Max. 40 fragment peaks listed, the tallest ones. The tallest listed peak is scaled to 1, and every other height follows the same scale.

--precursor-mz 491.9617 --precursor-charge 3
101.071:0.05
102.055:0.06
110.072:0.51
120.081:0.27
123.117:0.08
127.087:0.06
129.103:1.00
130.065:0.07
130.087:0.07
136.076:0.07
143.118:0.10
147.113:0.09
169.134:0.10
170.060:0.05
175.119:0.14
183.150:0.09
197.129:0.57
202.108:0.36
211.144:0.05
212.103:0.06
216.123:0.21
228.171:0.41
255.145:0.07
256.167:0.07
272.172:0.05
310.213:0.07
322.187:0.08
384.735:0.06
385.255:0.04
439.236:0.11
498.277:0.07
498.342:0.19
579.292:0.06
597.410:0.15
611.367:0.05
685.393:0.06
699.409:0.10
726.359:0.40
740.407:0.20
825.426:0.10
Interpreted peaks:
mz,ion
110.072,imm H
740.407,b6
498.342,y4
597.410,y5
175.119,y1
439.236,b7(2+)
255.145,y2-NH3
498.277,b4
102.055,imm E
272.172,y2
611.367,b5
385.255,y3
Possible identities:
1) (cam)-RVNAIEHVIIPR (prob. 25%)
Neutral mass: 1472.863 Da

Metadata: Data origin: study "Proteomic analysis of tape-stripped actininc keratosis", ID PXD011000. Sample: Homo sapiens. Recorded for this sample: material: skin stratum corneum (tape strip); clinical group: actinic keratosis lesion. Proteins were proteolysed with trypsin. Which instrument and fragmentation? Q Exactive and HCD.